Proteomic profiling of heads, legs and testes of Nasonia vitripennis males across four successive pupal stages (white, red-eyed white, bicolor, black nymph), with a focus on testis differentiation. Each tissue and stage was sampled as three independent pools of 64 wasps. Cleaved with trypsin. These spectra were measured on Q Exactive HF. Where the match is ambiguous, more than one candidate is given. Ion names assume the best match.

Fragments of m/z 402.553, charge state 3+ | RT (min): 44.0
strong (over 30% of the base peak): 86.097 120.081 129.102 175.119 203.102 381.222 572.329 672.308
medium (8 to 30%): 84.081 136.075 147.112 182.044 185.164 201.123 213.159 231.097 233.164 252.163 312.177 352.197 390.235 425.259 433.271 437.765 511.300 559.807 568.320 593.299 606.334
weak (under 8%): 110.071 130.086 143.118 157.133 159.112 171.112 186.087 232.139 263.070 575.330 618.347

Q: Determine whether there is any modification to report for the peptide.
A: Yes; oxidation on M2.

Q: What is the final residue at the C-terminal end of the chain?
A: Lysine, symbol K.

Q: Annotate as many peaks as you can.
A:
147.112  y1 +K
390.235  y3 +KD
252.163  y4^2 +I
618.347  y5 +D
263.070  b2 +DM(ox)
129.102  y1-H2O
130.086  y1-NH3
381.222  parent-CH4SO^3
84.081  Imm-K-NH3
86.097  Imm-L/I

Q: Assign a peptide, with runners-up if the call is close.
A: {"DM(ox)VILDIKDK": "99%"}

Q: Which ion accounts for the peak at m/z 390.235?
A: It is y3 at m/z 390.235: the last 3 residues (KDK), charge 1+.

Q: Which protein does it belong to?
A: CCHC-type domain-containing protein (100116612, A0A7M7G1J8), residues 135 to 144.

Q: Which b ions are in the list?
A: b2.